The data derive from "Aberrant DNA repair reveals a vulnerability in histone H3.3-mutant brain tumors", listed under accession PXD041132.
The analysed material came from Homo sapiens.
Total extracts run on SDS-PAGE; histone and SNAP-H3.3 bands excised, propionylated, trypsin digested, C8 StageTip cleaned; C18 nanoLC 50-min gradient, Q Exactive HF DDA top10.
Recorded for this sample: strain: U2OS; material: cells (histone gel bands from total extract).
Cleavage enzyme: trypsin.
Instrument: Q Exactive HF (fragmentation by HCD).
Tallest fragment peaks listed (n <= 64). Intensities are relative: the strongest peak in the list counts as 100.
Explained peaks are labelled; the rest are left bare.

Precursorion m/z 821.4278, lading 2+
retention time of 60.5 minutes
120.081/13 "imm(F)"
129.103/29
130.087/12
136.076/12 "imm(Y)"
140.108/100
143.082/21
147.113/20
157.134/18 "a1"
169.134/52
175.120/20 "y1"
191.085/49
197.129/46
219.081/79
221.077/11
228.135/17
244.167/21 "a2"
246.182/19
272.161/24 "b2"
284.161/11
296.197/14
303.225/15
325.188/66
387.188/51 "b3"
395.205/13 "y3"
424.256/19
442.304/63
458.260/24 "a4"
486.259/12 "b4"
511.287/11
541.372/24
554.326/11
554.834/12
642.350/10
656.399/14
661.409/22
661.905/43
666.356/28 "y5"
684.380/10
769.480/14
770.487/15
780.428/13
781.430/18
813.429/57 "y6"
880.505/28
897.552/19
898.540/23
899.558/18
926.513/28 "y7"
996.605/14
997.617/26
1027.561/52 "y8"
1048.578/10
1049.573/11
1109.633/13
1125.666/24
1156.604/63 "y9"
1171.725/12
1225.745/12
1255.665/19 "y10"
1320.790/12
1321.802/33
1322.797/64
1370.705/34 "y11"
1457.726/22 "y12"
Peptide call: K[+56.0262]SDVETIFSK[+56.0262]YGR (prob. 85%)
Modified residues: propionylation on K1 and propionylation on K10; Elemental formula: C74H116N18O24; Monoisotopic mass: 1640.8410 Da; Precursor error: +0.0 ppm; Backbone bonds with an ion: 10 of 12; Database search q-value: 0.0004; From protein: RNA-binding protein Raly (RALY, Q9UKM9); Position in protein: 35-47; Protein's organism: Homo sapiens; Observed mass: 1640.841 Da; Residues whose order the peaks leave open: S9-K10, Y11-G12